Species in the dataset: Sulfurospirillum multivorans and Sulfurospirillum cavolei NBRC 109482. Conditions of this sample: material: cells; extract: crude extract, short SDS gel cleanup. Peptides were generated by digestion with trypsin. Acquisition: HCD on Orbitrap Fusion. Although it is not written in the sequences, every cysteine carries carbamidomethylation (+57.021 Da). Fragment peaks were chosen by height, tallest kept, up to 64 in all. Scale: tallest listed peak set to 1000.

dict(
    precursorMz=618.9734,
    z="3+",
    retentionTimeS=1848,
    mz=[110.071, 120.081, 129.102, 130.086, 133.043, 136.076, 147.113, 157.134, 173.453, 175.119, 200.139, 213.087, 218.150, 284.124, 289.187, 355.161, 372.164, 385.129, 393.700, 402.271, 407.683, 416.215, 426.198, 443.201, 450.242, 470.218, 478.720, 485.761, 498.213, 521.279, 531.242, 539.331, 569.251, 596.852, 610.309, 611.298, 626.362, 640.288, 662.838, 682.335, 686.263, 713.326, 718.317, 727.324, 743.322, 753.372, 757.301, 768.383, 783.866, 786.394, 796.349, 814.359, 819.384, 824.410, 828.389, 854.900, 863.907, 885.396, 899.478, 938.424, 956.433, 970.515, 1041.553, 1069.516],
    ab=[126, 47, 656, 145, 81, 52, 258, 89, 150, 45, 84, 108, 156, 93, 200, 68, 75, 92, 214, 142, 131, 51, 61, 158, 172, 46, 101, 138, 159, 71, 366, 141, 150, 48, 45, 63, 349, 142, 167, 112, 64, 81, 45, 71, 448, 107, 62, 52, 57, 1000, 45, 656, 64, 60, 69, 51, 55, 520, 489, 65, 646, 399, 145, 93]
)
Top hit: KASEDPDAAAICSHIAAK 99%
Modified residues: only the fixed ones; Precursor error: +2.3 ppm; Bonds covered: 15 of 17; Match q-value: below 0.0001; Neutral mass: 1853.898 Da
Labelled peaks:
imm H 110.071
y1-H2O 129.102
y1-NH3 130.086
imm C(cam) 133.043
y1 147.113
b2 200.139
int(DP) 213.087
y2 218.150
int(PDA) 284.124
y3 289.187
int(PDAA) 355.161
b7++ 372.164
int(CSH) 385.129
y7++ 393.700
y4 402.271
b8++ 407.683
b4 416.215
int(PDAAA) 426.198
b9++ 443.201
y8++ 450.242
b10++ 478.720
y9++ 485.761
int(ICSH) 498.213
y10++ 521.279
b5 531.242
y5 539.331
y6 626.362
y13++ 662.838
b14-H2O++ 718.317
b14++ 727.324
b7 743.322
y7-H2O 768.383
b15++ 783.866
y7 786.394
b8-H2O 796.349
b8 814.359
b16++ 819.384
y16++ 828.389
b17++ 854.900
y17++ 863.907
b9 885.396
y8 899.478
b10-H2O 938.424
b10 956.433
y9 970.515
y10 1041.553
b11 1069.516